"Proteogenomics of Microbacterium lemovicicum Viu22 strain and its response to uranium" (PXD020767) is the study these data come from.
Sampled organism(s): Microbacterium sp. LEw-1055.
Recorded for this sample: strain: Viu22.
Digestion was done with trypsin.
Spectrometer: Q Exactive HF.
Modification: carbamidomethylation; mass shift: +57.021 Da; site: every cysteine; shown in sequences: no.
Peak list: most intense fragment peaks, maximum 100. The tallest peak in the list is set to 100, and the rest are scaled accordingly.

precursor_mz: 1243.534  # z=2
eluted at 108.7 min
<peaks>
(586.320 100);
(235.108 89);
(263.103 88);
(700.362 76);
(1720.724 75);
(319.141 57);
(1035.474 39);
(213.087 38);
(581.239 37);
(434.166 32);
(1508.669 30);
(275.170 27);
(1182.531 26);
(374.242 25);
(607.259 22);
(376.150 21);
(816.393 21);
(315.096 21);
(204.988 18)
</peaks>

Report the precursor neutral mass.
It comes to 2485.053 Da, via (m/z − 1.00728) × 2.

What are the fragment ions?
mz,ion
275.170,y2 +QK
374.242,y3 +V
586.320,y5 +PD
700.362,y6 +N
1035.474,y9 +GYD
1182.531,y10 +F
1508.669,y12 +YY
263.103,b2 +DF
434.166,b4 +GN
581.239,b5 +F
235.108,a2
213.087,int. PD
319.141,int. FGN
376.150,int. PDY

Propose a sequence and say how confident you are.
  DFGNFANPDYYFGYDNPDVQK | 99%